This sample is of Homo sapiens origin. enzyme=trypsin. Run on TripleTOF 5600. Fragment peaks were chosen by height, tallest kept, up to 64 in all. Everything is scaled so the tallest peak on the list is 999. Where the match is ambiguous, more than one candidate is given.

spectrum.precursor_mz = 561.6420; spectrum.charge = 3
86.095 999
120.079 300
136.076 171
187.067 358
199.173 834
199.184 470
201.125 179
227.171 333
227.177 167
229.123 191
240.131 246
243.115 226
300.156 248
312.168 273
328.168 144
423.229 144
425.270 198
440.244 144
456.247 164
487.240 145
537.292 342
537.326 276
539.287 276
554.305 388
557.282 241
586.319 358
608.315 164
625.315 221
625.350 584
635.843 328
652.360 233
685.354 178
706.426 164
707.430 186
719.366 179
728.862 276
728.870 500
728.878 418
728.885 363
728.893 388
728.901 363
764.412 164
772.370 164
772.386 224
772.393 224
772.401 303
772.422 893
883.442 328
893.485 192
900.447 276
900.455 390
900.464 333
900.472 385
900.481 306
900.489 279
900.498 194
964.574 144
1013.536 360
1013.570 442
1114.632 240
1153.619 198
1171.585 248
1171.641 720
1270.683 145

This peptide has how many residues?
Its length is 15 residues.

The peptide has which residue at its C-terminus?
R, arginine.

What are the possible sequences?
LLGEVGTLQFAELHR
Estimated confidence: firm, 99%
Other possibilities: none in contention

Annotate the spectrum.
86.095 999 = immonium L/I
120.079 300 = immonium F
136.076 171 = n/a
187.067 358 = n/a
199.173 834 = n/a
199.184 470 = a2
201.125 179 = n/a
227.171 333 = n/a
227.177 167 = b2
229.123 191 = n/a
240.131 246 = n/a
243.115 226 = n/a
300.156 248 = internal LGE
312.168 273 = n/a
328.168 144 = n/a
423.229 144 = n/a
425.270 198 = y3
440.244 144 = n/a
456.247 164 = n/a
487.240 145 = n/a
537.292 342 = n/a
537.326 276 = n/a
539.287 276 = n/a
554.305 388 = y4
557.282 241 = n/a
586.319 358 = y10^2+
608.315 164 = y5-NH3
625.315 221 = n/a
625.350 584 = y5
635.843 328 = y11^2+
652.360 233 = b7-H2O
685.354 178 = n/a
706.426 164 = n/a
707.430 186 = n/a
719.366 179 = n/a
728.862 276 = n/a
728.870 500 = n/a
728.878 418 = y13^2+
728.885 363 = n/a
728.893 388 = n/a
728.901 363 = n/a
764.412 164 = n/a
772.370 164 = n/a
772.386 224 = n/a
772.393 224 = n/a
772.401 303 = y6
772.422 893 = n/a
883.442 328 = y7-NH3
893.485 192 = n/a
900.447 276 = n/a
900.455 390 = n/a
900.464 333 = n/a
900.472 385 = y7
900.481 306 = n/a
900.489 279 = n/a
900.498 194 = n/a
964.574 144 = n/a
1013.536 360 = y8
1013.570 442 = n/a
1114.632 240 = n/a
1153.619 198 = y10-H2O
1171.585 248 = n/a
1171.641 720 = y10
1270.683 145 = y11

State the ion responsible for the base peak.
It is immonium L/I at m/z 86.095: the immonium ion of leucine or isoleucine.

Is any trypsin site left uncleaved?
None present.

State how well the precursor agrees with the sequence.
The m/z calculates to 561.6457, so the error is -6.5 ppm.

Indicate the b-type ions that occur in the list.
b2.